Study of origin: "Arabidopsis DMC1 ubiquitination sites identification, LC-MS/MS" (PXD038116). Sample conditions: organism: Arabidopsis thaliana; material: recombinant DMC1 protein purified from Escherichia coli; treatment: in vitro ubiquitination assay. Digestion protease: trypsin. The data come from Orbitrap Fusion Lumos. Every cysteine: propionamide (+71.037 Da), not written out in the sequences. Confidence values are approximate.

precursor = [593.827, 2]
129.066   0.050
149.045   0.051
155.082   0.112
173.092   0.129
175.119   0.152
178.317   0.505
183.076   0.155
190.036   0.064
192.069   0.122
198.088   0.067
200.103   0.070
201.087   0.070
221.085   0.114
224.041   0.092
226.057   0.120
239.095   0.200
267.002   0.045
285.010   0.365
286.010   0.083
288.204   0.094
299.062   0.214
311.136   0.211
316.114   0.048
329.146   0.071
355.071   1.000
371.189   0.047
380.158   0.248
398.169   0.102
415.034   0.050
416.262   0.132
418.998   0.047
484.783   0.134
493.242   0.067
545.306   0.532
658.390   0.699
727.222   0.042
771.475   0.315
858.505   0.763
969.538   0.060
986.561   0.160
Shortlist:
  EAQSLLEQIR, probability 0.99
Mods: none | Elemental formula: C50H87N15O18 | Theoretical neutral mass: 1185.6354 Da | Intensity explained: 51% | Bond coverage: 8 of 9 | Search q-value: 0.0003 | Precursor neutral mass: 1185.639 Da | Order not shown by the fragments: E1-A2
Peak labels: a2 = 173.092 | y1 = 175.119 | b2-H2O = 183.076 | int(AQ) = 200.103 | b2 = 201.087 | y2 = 288.204 | b3-H2O = 311.136 | b3 = 329.146 | b4-H2O = 398.169 | y3 = 416.262 | y8-H2O++ = 484.783 | y4 = 545.306 | y5 = 658.390 | y6 = 771.475 | y7 = 858.505 | y8-NH3 = 969.538 | y8 = 986.561